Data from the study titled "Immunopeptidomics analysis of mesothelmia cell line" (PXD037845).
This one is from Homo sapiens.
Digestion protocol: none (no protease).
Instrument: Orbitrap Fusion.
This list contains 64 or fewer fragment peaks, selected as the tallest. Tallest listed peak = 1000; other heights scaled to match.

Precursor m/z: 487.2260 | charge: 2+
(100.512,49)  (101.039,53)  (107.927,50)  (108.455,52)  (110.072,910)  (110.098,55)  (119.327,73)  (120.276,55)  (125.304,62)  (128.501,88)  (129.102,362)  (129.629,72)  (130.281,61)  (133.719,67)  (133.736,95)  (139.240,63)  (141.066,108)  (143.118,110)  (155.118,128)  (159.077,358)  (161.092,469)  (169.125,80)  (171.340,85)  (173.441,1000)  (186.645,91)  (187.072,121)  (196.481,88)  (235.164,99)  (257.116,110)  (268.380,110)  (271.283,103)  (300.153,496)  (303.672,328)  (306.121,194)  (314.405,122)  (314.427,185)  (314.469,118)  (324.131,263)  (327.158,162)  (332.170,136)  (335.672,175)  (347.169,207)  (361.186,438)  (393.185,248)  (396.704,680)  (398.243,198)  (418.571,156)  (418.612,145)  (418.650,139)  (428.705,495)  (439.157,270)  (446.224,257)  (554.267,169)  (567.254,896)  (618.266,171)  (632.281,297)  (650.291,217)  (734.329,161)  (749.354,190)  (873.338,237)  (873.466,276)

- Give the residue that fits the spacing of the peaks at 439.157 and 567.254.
  The step is 128.097; lysine (K) has residue mass 128.095 and matches it.

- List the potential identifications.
  GEHDKM[+15.9949]VAA, 0.98

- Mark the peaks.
  110.072: immonium H
567.254: b5
161.092: y2
159.077: a2
439.157: b4
324.131: b3
650.291: b6-CH4SO
306.121: b3-H2O
749.354: b7-CH4SO
187.072: b2

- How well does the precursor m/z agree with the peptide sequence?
  The deviation from the calculated m/z of 487.2240 is +4.1 ppm.

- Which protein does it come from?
  SH3KBP1-binding protein 1 (SHKBP1, Q8TBC3), residues 253 to 261.

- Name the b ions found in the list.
  b2, b3, b4 and b5.

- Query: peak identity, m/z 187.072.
  m/z 187.072: b2, the first 2 residues (GE), charge 1+.